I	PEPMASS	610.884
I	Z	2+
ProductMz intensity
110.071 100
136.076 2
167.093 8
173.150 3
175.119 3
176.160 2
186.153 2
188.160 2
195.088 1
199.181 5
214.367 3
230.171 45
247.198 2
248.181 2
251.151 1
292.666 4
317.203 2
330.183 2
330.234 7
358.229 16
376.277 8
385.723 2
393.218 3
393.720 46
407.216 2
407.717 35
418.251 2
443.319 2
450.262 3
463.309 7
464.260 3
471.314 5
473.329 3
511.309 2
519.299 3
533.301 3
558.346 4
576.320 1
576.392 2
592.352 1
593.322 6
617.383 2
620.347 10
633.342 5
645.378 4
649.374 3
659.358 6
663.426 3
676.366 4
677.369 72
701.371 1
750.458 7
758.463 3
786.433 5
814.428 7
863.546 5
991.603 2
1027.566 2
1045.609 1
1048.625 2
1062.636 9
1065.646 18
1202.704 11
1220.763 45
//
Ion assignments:
376.277  y1 +K[+229.1629]
463.309  y2 +S
576.392  y3 +L
663.426  y4 +S
750.458  y5 +S
863.546  y6 +L
358.229  b1 +[+229.1629]-Q
471.314  b2 +L
558.346  b3 +S
645.378  b4 +S
758.463  b5 +L
330.234  a1
443.319  a2
617.383  a4
1220.763  precursor
230.171  tag ion
Call: [+229.1629]-QLSSLSK[+229.1629]
Confidence: 90%
Mods: a TMT 6/10/11-plex tag on the N-terminus and a TMT 6/10/11-plex tag on K7
Monoisotopic mass: 1219.7542 Da
Explained intensity: 28%
Order taken from the database: none

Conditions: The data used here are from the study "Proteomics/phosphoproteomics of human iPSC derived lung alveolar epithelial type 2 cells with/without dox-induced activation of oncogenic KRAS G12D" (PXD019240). This sample is of Homo sapiens origin. Proteolysis was carried out with trypsin. The peptides were measured on Q Exactive HF-X. Peaks come from MaxQuant's processed lists, in which most multiply charged fragments are given as 1+.